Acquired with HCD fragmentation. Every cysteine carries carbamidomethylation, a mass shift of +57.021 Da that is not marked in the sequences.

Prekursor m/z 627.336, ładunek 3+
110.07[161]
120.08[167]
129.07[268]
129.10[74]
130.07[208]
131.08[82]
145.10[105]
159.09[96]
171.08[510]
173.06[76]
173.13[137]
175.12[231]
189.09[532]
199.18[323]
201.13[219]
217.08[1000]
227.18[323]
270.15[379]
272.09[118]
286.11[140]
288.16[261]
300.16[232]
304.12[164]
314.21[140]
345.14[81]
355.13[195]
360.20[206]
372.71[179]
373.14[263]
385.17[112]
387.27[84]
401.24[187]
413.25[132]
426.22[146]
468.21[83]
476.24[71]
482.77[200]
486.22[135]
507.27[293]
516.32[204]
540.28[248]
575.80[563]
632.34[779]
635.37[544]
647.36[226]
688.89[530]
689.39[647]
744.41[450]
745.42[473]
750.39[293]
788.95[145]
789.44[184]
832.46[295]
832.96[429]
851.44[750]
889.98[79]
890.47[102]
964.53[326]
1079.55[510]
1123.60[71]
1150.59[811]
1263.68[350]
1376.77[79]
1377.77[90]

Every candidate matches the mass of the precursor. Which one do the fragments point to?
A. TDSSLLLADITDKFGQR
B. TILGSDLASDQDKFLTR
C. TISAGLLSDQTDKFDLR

Option A: TDSSLLLADITDKFGQR.

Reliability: very high, 99%
Ion assignments: {"imm(F)": 120.08, "internal-SL-CO": 173.13, "y1": 175.12, "a2": 189.09, "internal-LL-CO": 199.18, "internal-SL": 201.13, "b2": 217.08, "internal-LL": 227.18, "internal-SSL-H2O": 270.15, "b3-H2O": 286.11, "internal-SSL": 288.16, "internal-LAD": 300.16, "b3": 304.12, "internal-SLL": 314.21, "y3": 360.20, "b4-H2O": 373.14, "internal-SSLL": 401.24, "internal-LLAD": 413.25, "y7++": 426.22, "y8++": 482.77, "b5-H2O": 486.22, "y4": 507.27, "y9++": 540.28, "y10++": 575.80, "y11++": 632.34, "y5": 635.37, "y12++": 688.89, "y12++ iso1": 689.39, "y13++": 745.42, "y6": 750.39, "y14++": 788.95, "y14++ iso1": 789.44, "y15++": 832.46, "y15++ iso1": 832.96, "y7": 851.44, "y16++": 889.98, "y16++ iso1": 890.47, "y8": 964.53, "y9": 1079.55, "y10": 1150.59, "y11": 1263.68, "y12": 1376.77, "y12 iso1": 1377.77}